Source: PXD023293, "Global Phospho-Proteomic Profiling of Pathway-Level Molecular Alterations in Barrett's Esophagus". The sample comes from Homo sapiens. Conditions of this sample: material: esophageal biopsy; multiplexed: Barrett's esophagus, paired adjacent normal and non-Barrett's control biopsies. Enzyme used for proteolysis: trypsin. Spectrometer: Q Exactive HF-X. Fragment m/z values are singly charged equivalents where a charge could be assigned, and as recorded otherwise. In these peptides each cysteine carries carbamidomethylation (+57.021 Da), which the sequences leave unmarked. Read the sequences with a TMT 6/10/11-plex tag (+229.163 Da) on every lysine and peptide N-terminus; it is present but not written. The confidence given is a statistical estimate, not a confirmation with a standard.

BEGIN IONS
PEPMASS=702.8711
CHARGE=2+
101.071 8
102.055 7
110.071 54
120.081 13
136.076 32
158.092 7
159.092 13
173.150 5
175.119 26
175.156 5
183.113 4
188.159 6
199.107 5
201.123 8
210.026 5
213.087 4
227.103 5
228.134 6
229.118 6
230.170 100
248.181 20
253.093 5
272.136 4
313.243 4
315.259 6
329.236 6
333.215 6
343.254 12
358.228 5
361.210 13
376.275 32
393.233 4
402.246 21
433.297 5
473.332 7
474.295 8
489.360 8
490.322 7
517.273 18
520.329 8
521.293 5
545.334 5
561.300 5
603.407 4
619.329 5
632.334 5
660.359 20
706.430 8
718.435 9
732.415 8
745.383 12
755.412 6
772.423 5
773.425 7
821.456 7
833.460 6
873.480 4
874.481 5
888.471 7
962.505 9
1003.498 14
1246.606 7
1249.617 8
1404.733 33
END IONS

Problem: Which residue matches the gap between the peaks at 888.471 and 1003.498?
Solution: Observed 115.027, residue mass 115.027, matched to aspartate (D).

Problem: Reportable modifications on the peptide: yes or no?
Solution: No modifications to list.

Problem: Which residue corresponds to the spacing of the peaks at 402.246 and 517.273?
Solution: gap=115.027; residue=aspartate (D); residue mass=115.027

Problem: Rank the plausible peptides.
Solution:
1) MLADLDDLNR - 99%

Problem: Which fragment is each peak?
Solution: 230.170 tag ion, 1404.733 prec, 175.119 y1, 402.246 y3, 660.359 b4, 517.273 y4, 1003.498 b7, 361.210 b1, 745.383 y6, 474.295 b2, 888.471 b6, 158.092 y1-NH3, 333.215 a1, 545.334 b3, 272.136 y2-NH3

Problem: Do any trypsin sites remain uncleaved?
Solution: Zero.

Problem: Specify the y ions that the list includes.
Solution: y1, y3, y4 and y6.

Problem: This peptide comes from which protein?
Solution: FYVE and coiled-coil domain-containing protein 1 (FYCO1, Q9BQS8), residues 1123 to 1132.